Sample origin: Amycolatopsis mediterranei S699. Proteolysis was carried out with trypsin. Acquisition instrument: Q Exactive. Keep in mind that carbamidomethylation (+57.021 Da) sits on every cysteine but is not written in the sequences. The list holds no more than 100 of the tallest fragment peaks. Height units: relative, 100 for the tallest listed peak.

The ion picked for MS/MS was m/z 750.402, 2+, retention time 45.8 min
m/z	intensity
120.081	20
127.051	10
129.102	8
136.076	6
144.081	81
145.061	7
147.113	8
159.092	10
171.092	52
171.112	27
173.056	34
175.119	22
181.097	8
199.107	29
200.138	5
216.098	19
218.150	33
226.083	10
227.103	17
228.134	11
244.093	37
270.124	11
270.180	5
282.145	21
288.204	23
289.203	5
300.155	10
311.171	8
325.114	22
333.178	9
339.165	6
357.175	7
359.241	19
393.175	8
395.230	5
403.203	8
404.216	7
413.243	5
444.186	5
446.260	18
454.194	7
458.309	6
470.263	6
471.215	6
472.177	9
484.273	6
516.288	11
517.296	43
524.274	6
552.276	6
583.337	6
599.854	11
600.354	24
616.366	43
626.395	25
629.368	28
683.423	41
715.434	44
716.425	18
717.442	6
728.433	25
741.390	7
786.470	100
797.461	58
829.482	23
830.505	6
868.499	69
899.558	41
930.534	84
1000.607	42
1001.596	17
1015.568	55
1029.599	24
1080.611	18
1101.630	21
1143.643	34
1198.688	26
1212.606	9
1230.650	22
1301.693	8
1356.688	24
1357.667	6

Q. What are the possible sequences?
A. GDEPTTLAVVALDAK
Certainty: 99%

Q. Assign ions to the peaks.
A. 147.113 [y1], 218.150 [y2], 333.178 [y3], 446.260 [y4], 517.296 [y5], 616.366 [y6], 715.434 [y7], 786.470 [y8], 899.558 [y9], 1000.607 [y10], 1198.688 [y12], 599.854 [y12++], 173.056 [b2], 129.102 [y1-H2O], 200.138 [y2-H2O], 145.061 [a2], 741.390 [precursor-H2O++], 270.180 [int. AVV], 282.145 [int. PTT-H2O], 300.155 [int. PTT], 484.273 [int. PTTLA]
Likely also present: ENLNVTTVLLNNR/2 at m/z 750.41, with 175.119 [y1], 244.093 [b2], 357.175 [b3], 403.203 [y3], 516.288 [y4], 629.368 [y5], 829.482 [y7], 930.534 [y8], 1029.599 [y9], 1143.643 [y10]